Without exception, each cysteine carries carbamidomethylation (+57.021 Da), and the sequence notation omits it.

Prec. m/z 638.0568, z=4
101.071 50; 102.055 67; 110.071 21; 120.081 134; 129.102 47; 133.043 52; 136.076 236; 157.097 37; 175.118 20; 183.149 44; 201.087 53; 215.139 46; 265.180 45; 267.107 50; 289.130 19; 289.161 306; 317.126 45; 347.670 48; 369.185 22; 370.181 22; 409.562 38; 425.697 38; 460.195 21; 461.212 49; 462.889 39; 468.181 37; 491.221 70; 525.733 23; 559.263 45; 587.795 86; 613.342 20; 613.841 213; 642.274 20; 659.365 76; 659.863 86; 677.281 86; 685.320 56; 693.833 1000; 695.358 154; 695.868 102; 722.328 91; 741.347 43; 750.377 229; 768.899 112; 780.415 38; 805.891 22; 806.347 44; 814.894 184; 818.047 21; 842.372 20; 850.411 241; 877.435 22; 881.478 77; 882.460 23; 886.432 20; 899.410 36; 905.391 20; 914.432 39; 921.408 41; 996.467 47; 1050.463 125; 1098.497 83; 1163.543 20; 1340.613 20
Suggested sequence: (carb)-TAIDDYQAKIETIVCHMNLDR
Conf.: 45%
Competing matches: none
Interpreted peaks:
101.071 50 [immonium Q]; 102.055 67 [immonium E]; 110.071 21 [immonium H]; 120.081 134 [?]; 129.102 47 [?]; 133.043 52 [immonium C(cam)]; 136.076 236 [immonium Y]; 157.097 37 [?]; 175.118 20 [y1]; 183.149 44 [?]; 201.087 53 [?]; 215.139 46 [?]; 265.180 45 [?]; 267.107 50 [?]; 289.130 19 [?]; 289.161 306 [?]; 317.126 45 [?]; 347.670 48 [?]; 369.185 22 [?]; 370.181 22 [?]; 409.562 38 [?]; 425.697 38 [?]; 460.195 21 [?]; 461.212 49 [?]; 462.889 39 [?]; 468.181 37 [?]; 491.221 70 [?]; 525.733 23 [?]; 559.263 45 [?]; 587.795 86 [?]; 613.342 20 [?]; 613.841 213 [?]; 642.274 20 [?]; 659.365 76 [?]; 659.863 86 [?]; 677.281 86 [?]; 685.320 56 [y11-18(2+)]; 693.833 1000 [?]; 695.358 154 [?]; 695.868 102 [?]; 722.328 91 [?]; 741.347 43 [?]; 750.377 229 [?]; 768.899 112 [?]; 780.415 38 [?]; 805.891 22 [?]; 806.347 44 [?]; 814.894 184 [?]; 818.047 21 [?]; 842.372 20 [?]; 850.411 241 [p(3+)]; 877.435 22 [?]; 881.478 77 [?]; 882.460 23 [?]; 886.432 20 [?]; 899.410 36 [?]; 905.391 20 [?]; 914.432 39 [?]; 921.408 41 [b8]; 996.467 47 [?]; 1050.463 125 [?]; 1098.497 83 [?]; 1163.543 20 [?]; 1340.613 20 [?]

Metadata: The origin of the sample is Homo sapiens. Experimental condition: extract: diGly (K-epsilon-GG) ubiquitin remnant enrichment; method: triplex SILAC (light/medium/heavy), basic reversed-phase fractionation, Q Exactive; silac mix: light lenalidomide 1 uM, medium lenalidomide 0.1 uM, heavy DMSO; fraction: 2. Fragmentation = HCD.